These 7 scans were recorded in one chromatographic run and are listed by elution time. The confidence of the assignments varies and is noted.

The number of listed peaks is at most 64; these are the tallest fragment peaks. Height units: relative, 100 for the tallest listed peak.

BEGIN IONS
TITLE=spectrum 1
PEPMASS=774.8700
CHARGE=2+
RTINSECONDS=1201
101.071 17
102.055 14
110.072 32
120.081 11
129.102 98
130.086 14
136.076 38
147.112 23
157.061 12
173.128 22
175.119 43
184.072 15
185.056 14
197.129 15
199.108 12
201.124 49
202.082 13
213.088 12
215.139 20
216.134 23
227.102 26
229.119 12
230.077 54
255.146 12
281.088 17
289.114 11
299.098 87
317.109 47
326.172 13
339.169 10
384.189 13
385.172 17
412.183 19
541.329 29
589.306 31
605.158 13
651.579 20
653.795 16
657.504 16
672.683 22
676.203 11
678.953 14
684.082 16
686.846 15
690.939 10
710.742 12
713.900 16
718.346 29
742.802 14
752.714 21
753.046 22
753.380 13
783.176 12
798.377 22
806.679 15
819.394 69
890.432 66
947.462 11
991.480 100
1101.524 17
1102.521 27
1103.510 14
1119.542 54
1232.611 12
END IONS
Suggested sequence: NN[+0.9840]SLQTATENTQAR (confidence 55%); alternatively N[+0.9840]NSLQTATENTQAR (confidence 45%)
Localization is not certain.
Labelled peaks, assuming the first: 991.480 y9 | 299.098 b3-H2O | 819.394 y7 | 890.432 y8 | 230.077 b2 | 1119.542 y10 | 201.124 int. SL | 317.109 b3 | 175.119 y1 | 589.306 y5 | 718.346 y6 | 1102.521 y10-NH3 | 173.128 int. SL-CO | 412.183 b4-H2O | 1101.524 y10-H2O | 101.071 immonium Q | 102.055 immonium E | 202.082 a2 | 1232.611 y11 | 289.114 a3

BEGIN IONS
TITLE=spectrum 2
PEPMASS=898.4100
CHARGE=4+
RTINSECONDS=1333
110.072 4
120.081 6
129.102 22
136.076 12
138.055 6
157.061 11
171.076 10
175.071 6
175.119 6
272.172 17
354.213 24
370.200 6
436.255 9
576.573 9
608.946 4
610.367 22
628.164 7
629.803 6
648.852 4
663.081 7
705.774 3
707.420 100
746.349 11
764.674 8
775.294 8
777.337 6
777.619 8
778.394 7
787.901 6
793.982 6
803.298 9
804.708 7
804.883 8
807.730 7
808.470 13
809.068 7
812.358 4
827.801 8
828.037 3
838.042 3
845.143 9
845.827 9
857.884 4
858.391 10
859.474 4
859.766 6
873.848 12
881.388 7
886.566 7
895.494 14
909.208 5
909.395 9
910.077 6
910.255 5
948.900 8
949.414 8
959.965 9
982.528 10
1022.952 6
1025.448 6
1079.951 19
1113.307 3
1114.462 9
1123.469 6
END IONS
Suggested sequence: KLNSSSSSSSNSSNEREDFDSTSSSSSTPPLQPR isolated at M+1 (confidence 90%)
Labelled peaks: 707.420 y6 | 354.213 y6++ | 610.367 y5 | 1079.951 b20++ | 272.172 y2 | 895.494 y8 | 808.470 y7 | 157.061 int. SS-H2O | 982.528 y9 | 436.255 int. PPLQ | 1114.462 b21-H2O++ | 948.900 b18++ | 175.119 y1 | 175.071 int. SS | 1123.469 b21++ | 120.081 immonium F

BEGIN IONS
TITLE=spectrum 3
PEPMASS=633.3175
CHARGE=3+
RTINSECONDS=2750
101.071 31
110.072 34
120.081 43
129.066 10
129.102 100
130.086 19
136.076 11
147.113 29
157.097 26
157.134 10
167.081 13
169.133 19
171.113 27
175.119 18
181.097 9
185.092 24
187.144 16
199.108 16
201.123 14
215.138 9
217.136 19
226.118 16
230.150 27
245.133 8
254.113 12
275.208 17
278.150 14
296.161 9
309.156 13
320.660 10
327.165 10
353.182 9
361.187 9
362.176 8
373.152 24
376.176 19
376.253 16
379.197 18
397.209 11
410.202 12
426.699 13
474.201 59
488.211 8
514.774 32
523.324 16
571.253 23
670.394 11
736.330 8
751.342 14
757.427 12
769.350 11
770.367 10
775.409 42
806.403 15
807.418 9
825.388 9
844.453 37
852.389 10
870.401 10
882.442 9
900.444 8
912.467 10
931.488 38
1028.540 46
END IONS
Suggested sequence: TPQM[+15.9949]PPTTPSSSFFTKK (confidence 90%); alternatively PTQM[+15.9949]PPTTPSSSFFTKK (confidence 5%)
Two adjacent residues could be the other way round.
Labelled peaks, assuming the first: 129.102 y1-H2O | 474.201 b4 | 1028.540 y9 | 120.081 immonium F | 931.488 y8 | 844.453 y7 | 514.774 y9++ | 101.071 immonium Q | 147.113 y1 | 171.113 a2 | 230.150 int. TK | 157.097 int. PS-CO | 185.092 int. PS | 373.152 int. PQM[+15.9949] | 571.253 b5 | 130.086 y1-NH3 | 275.208 y2 | 226.118 int. PQ | 376.253 y3 | 523.324 y4 | 199.108 b2 | 806.403 b8-CH4SO | 751.342 b7-H2O | 278.150 int. PPT-H2O | 167.081 int. PS-H2O | 309.156 b3-H2O | 757.427 y6 | 410.202 b4-CH4SO | 670.394 y5 | 769.350 b7 | 397.209 int. PPTT | 327.165 b3 | 870.401 b8 | 852.389 b8-H2O | 181.097 b2-H2O | 296.161 int. PPT

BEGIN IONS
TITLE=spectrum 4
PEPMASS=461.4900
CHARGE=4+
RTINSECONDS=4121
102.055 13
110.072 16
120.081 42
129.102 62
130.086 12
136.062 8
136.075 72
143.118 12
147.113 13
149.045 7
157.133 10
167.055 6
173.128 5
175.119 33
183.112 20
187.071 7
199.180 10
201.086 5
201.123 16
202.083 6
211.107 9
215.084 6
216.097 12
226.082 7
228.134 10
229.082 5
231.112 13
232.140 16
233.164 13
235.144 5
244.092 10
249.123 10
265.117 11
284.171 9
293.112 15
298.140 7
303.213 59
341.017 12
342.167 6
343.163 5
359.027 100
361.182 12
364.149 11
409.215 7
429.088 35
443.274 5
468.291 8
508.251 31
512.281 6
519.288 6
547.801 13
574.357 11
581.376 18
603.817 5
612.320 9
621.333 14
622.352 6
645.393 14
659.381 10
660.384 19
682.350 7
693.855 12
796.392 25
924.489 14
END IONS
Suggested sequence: LNEVYEAVKNYTDKR isolated at M+1 (confidence 90%)
Labelled peaks: 136.075 immonium Y | 303.213 y2 | 175.119 y1 | 796.392 y6 | 924.489 y7 | 547.801 y9++ | 102.055 immonium E | 693.855 y11++ | 364.149 int. YEA | 228.134 b2 | 612.320 y10++ | 211.107 b2-NH3 | 682.350 y5 | 512.281 y8++ | 519.288 y4 | 343.163 int. NEV

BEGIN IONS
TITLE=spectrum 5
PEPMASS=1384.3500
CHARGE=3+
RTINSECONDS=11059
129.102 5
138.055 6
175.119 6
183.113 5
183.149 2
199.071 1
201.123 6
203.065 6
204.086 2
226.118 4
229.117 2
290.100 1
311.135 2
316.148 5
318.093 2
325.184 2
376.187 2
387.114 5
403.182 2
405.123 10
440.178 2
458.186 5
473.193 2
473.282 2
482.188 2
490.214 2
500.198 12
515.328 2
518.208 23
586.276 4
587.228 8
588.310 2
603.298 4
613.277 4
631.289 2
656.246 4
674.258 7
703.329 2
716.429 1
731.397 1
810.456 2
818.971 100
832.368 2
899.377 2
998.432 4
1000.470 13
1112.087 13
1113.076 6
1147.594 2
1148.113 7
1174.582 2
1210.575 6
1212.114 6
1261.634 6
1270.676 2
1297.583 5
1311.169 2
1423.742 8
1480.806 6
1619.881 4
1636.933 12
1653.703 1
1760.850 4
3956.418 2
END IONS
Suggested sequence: LSDSDIPGSSEESPQVVEAPGTESDPRLPTVLESELVQR isolated at M+1 (confidence 90%)
Labelled peaks: 818.971 y14++ | 518.208 b5 | 1112.087 y20++ | 500.198 b5-H2O | 1636.933 y14 | 405.123 int. SDSD | 587.228 int. PGSSEE | 1423.742 y26++ | 203.065 int. SD | 175.119 y1 | 1261.634 y23++ | 1212.114 y22++ | 201.123 b2 | 316.148 b3 | 183.113 b2-H2O | 458.186 int. PGSSE | 603.298 a6 | 613.277 b6-H2O | 1619.881 y14-NH3 | 226.118 int. PQ | 318.093 int. DSD | 1270.676 y11 | 631.289 b6 | 490.214 a5 | 1311.169 y24++ | 810.456 y14-NH3++ | 515.328 y4 | 403.182 b4 | 1147.594 y21++ | 325.184 int. PQV | 229.117 int. DI | 731.397 y6 | 290.100 int. SDS

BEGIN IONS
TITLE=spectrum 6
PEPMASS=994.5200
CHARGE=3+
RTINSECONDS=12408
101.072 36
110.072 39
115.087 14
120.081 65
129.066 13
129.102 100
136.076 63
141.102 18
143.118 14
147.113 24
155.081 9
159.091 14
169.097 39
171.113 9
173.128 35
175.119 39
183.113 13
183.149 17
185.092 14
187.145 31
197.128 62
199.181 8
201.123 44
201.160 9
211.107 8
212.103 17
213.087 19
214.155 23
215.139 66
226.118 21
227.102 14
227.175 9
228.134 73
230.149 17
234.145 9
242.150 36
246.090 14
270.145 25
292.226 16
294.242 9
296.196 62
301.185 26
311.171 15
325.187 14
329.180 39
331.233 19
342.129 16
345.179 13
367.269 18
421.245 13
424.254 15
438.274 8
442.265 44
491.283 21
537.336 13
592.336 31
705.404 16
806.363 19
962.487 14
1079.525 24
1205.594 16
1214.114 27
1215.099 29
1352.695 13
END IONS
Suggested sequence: LTVQLPATPDEIDHVFEEELLTKESK (confidence 90%)
Labelled peaks: 129.102 y1-H2O | 215.139 b2 | 120.081 immonium F | 296.196 b3-H2O | 197.128 b2-H2O | 442.265 b4 | 329.180 int. TVQ | 110.072 immonium H | 101.072 immonium Q | 187.145 a2 | 592.336 y5 | 1214.114 y21++ | 270.145 int. PAT | 1079.525 y18++ | 147.113 y1 | 491.283 y4 | 342.129 int. PDE | 1205.594 y21-NH3++ | 311.171 int. TVQ-H2O | 424.254 b4-H2O | 1352.695 y11 | 537.336 b5-H2O | 345.179 y3-H2O | 234.145 y2 | 438.274 int. VQLP

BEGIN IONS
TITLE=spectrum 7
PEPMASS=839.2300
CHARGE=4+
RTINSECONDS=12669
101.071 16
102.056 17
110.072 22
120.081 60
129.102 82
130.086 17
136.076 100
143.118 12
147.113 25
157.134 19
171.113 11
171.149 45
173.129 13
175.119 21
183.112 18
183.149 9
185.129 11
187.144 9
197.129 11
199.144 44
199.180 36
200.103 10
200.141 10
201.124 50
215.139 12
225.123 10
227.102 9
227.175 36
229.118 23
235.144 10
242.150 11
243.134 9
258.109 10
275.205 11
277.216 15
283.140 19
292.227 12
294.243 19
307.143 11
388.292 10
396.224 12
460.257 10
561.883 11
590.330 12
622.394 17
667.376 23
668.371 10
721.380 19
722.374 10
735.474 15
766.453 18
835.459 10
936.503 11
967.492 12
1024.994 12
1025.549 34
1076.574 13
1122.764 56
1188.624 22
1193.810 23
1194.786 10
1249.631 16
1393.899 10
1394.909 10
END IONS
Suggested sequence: KPEIAQVTSAYVASGSEQ[+0.9840]LSLAPGQLILILKK (confidence 65%); alternatively KPEIAQVTSAYVASGSEQLSLAPGQLILILKK isolated at M+1 (confidence 25%)
The 1 Da shift has two readings: isotope or deamidation.
Labelled peaks, assuming the first: 136.076 immonium Y | 129.102 y1-H2O | 1122.764 y10 | 1025.549 b10 | 147.113 y1 | 1193.810 y11 | 667.376 b6 | 1188.624 b11 | 283.140 int. PGQ | 766.453 b7 | 622.394 int. PGQLIL | 130.086 y1-NH3 | 102.056 immonium E | 101.071 immonium Q | 396.224 int. PGQL | 561.883 y10++ | 936.503 b9-H2O | 275.205 y2 | 388.292 y3 | 1394.909 y13 isotope | 1393.899 y13

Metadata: This one is from Homo sapiens. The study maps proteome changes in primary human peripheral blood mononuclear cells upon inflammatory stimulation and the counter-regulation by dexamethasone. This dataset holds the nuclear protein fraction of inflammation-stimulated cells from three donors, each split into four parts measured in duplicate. Sample conditions: material: peripheral blood mononuclear cells; treatment: inflammatory stimulation; extract: nuclear proteins; method: Q Exactive LC-MS/MS. Protease for the digest: trypsin. Which fragmentation method? HCD.